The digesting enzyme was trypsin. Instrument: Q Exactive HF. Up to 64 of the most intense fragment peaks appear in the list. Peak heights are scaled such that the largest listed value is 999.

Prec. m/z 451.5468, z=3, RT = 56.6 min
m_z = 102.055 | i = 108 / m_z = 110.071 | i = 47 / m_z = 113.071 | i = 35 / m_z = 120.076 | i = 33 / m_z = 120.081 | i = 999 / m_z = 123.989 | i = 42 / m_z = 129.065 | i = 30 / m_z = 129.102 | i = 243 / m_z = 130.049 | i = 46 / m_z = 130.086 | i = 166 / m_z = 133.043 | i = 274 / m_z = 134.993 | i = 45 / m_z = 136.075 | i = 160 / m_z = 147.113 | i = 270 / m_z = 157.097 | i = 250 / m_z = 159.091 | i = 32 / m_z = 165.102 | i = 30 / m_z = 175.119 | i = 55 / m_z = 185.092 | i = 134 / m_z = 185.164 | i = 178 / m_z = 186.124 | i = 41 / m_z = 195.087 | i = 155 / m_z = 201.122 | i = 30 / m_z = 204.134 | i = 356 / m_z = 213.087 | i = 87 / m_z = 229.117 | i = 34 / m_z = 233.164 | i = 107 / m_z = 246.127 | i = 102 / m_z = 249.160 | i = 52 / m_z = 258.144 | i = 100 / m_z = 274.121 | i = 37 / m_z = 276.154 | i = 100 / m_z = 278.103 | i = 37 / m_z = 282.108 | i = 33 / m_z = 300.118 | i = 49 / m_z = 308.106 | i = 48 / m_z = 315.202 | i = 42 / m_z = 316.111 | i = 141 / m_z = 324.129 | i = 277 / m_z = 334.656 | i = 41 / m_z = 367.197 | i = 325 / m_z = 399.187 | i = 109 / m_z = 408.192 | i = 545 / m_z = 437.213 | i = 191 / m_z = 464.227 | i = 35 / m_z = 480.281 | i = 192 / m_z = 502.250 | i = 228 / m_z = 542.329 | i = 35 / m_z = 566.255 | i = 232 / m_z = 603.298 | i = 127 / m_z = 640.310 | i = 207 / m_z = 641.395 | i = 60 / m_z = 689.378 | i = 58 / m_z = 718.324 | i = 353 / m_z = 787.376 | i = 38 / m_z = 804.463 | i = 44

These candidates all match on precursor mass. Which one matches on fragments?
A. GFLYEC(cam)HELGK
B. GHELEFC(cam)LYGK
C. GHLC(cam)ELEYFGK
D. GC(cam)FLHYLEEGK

Best fit: B
The b and y ions that match come to 2 for A, 10 for B, 3 for C and 2 for D.

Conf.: 99%
Annotated peaks: 120.081 (imm. F) | 204.134 (y2) | 367.197 (y3) | 324.129 (b3) | 133.043 (imm. C(cam)) | 147.113 (y1) | 129.102 (y1-H2O) | 566.255 (b5) | 640.310 (y5) | 480.281 (y4) | 437.213 (b4) | 130.086 (y1-NH3) | 136.075 (imm. Y) | 195.087 (b2) | 102.055 (imm. E) | 246.127 (int. C(cam)L-CO) | 308.106 (int. FC(cam)) | 110.071 (imm. H) | 186.124 (y2-H2O) | 787.376 (y6) | 274.121 (int. C(cam)L)